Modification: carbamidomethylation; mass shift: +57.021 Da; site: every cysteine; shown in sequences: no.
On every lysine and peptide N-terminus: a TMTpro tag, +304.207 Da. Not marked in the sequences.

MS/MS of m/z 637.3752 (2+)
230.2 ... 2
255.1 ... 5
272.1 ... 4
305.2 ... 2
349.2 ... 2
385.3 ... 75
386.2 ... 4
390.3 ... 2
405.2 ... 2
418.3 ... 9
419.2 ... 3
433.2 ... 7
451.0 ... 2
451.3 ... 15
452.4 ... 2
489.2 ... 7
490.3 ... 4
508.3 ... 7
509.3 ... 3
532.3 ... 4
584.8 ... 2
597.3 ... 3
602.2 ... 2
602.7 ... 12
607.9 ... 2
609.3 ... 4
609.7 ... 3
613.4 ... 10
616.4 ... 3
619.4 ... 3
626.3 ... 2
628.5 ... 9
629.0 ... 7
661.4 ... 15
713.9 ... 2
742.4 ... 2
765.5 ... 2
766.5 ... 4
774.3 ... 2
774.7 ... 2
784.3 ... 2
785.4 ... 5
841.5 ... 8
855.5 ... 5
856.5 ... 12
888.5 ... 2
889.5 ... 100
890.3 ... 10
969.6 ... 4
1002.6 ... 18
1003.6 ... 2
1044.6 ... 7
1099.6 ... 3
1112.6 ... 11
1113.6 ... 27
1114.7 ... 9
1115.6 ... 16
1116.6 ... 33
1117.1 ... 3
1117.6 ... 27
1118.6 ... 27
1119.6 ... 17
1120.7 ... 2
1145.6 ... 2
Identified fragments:
272.1 y2 +PR
385.3 y3 +L
613.4 y5 +LD
742.4 y6 +E
841.5 y7 +V
433.2 b1 +Q
532.3 b2 +V
661.4 b3 +E
889.5 b5 +LD
1002.6 b6 +L
1099.6 b7 +P
255.1 y2-NH3
405.2 a1
628.5 parent-H2O++
386.2 y3 isotope
890.3 b5 isotope
1003.6 b6 isotope
First choice: QVELDLPR
How sure: 0.99
Close rivals: n/a
Calculated mass: 1272.7362 Da
Share of listed intensity explained: 46%
Bond coverage: 6 of 7
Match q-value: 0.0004
Order not fixed by the main ion series: L4-D5

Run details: The sample analysed here came from Streptomyces formicae. The sample: material: whole-cell biomass; medium: SFM agar; time: 5 days growth. Protein cleavage by trypsin. The peptide ions were fragmented by CID; the mass spectrometer was Orbitrap Eclipse. Fragment m/z values are accurate only to about 0.5.